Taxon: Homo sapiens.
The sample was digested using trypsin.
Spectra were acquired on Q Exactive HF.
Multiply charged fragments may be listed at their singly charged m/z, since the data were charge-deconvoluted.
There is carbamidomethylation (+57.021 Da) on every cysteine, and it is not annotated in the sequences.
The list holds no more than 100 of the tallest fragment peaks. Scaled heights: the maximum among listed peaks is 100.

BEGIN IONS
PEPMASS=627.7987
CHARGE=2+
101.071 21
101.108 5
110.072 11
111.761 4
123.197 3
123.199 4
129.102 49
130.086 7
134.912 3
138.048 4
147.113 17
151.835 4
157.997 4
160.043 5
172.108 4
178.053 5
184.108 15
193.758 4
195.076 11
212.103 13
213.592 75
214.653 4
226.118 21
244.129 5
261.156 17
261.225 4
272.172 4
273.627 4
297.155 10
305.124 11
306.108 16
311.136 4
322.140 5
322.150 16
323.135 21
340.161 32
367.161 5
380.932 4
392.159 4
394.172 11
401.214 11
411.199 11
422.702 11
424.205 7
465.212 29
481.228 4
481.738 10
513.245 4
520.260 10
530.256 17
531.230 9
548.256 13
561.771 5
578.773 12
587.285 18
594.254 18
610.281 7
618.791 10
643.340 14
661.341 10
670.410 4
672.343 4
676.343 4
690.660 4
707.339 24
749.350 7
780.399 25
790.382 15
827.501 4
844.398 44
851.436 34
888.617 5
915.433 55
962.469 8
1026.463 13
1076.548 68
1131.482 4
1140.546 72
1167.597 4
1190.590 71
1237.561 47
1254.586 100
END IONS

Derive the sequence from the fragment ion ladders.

The precursor, m/z 627.7987 with charge state 2+, has neutral mass 1253.583 Da.

y ladder from the C-terminus, baseline water + proton = 19.018:
y1 147.113: +128.095 = K
y? 465.212: +318.099 = a stretch that the mass alone does not identify
y? 594.254: +129.042 = E
y? 707.339: +113.085 = L/I
y? 844.398: +137.059 = H
y? 915.433: +71.035 = A
y? 1140.546: +225.113 = possibly P + Q (order not shown)
Last y ion to MH+: 114.04 = N

b series, read from the N-terminus, beginning at a proton (1.007):
b2 212.103: +211.096 = possibly N + P (order not shown)
b3 340.161: +128.058 = Q
b4 411.199: +71.038 = A
b5 548.256: +137.057 = H
b6 661.341: +113.085 = L/I
b7 790.382: +129.041 = E

Across the two ladders, b 212.103 to the complement of y 1140.546: 97.05 = P

Partial sequence: NPQAHLE[318.099]K. I and L are not distinguished.

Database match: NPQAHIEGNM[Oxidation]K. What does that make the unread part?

- GNM[Oxidation]: calculated 318.100, observed 318.099
Total: 1253.582 Da calculated, 1253.583 Da from the precursor.

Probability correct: 99%
Matched peaks:
y1 +K	147.113
y4 +GNM[Oxidation]	465.212
y5 +E	594.254
y6 +I	707.339
y7 +H	844.398
y7++	422.702
y8 +A	915.433
y10 +PQ	1140.546
b2 +NP	212.103
b3 +Q	340.161
b4 +A	411.199
b5 +H	548.256
b6 +I	661.341
b7 +E	790.382
b8++ +G	424.205
b9++ +N	481.228
y1-H2O	129.102
y1-NH3	130.086
y4-CH4SO	401.214
y5-CH4SO	530.256
y6-CH4SO	643.340
y7-CH4SO	780.399
y8-CH4SO	851.436
y9-NH3	1026.463
y9-H2O++	513.245
y10-CH4SO	1076.548
y10-H2O++	561.771
b2-NH3	195.076
b3-H2O	322.150
b3-NH3	323.135
b4-NH3	394.172
b5-NH3	531.230
a2	184.108
a5	520.260
precursor-H2O++	618.791
precursor	1254.586
int PQ	226.118
int PQA	297.155
int PQAHIE	676.343
imm Q	101.071
imm K	101.108
imm H	110.072